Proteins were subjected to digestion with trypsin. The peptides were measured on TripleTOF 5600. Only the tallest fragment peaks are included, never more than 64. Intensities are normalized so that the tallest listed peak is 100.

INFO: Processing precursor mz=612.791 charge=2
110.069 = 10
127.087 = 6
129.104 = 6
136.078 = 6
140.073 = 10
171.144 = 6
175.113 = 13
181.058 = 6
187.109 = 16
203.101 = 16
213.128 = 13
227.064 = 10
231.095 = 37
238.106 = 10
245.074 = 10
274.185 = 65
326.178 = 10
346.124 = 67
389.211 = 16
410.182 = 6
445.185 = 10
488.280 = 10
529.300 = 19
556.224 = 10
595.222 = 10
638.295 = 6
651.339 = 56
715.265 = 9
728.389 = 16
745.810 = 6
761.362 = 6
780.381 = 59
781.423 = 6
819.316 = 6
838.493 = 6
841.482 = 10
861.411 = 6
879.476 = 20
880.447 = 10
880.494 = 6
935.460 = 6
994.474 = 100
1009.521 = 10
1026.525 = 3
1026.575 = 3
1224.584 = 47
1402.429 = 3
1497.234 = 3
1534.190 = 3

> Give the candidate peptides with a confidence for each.
TEDVEYVDVR
Assignment confidence: 0.99

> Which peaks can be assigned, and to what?
136.078 (imm. Y), 203.101 (a2), 227.064 (internal ED-18), 231.095 (b2), 245.074 (internal ED), 274.185 (y2), 326.178 (y5^2), 346.124 (b3), 389.211 (y3), 445.185 (b4), 488.280 (y4), 556.224 (b5-18), 651.339 (y5), 780.381 (y6), 994.474 (y8)